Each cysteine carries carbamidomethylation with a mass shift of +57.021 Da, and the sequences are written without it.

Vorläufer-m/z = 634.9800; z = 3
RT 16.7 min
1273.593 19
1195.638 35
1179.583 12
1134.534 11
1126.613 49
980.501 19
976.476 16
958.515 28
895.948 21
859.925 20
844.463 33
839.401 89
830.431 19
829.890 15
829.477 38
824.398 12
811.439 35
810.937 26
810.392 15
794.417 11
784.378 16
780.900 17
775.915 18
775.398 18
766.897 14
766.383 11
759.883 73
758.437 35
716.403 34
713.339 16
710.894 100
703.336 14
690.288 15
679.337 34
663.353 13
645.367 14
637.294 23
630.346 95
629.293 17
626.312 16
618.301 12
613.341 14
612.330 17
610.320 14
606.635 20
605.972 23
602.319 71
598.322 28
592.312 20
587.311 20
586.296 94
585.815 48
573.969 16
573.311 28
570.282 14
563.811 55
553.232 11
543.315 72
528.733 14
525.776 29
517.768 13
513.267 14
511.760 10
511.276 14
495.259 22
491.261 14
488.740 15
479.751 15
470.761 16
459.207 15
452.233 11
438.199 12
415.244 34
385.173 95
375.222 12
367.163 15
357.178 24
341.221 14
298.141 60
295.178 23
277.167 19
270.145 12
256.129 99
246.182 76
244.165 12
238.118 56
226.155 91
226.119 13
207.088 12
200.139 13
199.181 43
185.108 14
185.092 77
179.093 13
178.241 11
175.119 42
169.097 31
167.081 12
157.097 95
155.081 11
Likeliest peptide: SPAEPKS(+79.97)PAEAKSPAEVK, probability 99%
Modifications: phosphorylation on S7
Theoretical neutral mass: 1901.9136 Da
Intensity explained: 60%
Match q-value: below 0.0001
Protein match: Neurofilament heavy polypeptide (Nefh, P19246)
Neutral mass: 1901.918 Da
Stretches of unproven order: P5-K6, P8-A9, P14-A15, V17-K18
Matched peaks: y2 +VK 246.18, y3 +E 375.22, y5 +PA 543.32, y6 +S 630.35, y7 +K 758.44, y8 +A 829.48, y8^2 415.24, y9 +E 958.52, y11 +PA 1126.61, y11^2 563.81, y14^2 +PKS(+79.97) 759.88, y15^2 +E 824.40, y16^2 +A 859.93, y17^3 +P 605.97, b2 +SP 185.09, b3 +A 256.13, b4 +E 385.17, b6 +PK 610.32, b12 1273.59, b12^2 637.29, y6-18 612.33, y9-18^2 470.76, y12-98 1195.64, y12-98^2 598.32, y14-98^2 710.89, y16-98^2 810.94, b2-18 167.08, b3-18 238.12, b4-18 367.16, b6-18 592.31, b7-98 679.34, b10-98 976.48, b10-98^2 488.74, a2 157.10, a4 357.18, precursor-98^3 602.32, internal PA 169.10, internal AK 200.14, internal PK 226.16, internal PAE 298.14, internal PAEPKS(+79.97) 690.29, y16-98^2 M+1 811.44

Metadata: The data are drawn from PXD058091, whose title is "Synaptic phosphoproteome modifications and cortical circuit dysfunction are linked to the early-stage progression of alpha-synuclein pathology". Source organism: Mus musculus. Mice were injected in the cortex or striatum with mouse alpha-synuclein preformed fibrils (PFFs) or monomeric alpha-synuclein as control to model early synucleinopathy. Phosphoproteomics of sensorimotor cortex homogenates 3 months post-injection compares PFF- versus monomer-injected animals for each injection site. Sample details: strain: C57; material: sensorimotor cortex homogenate; treatment: monomeric alpha-synuclein (control); time: 3 months post-injection; extract: phosphopeptide enrichment (PolyMAC). Enzyme: trypsin. Acquired on Orbitrap Fusion Lumos with HCD.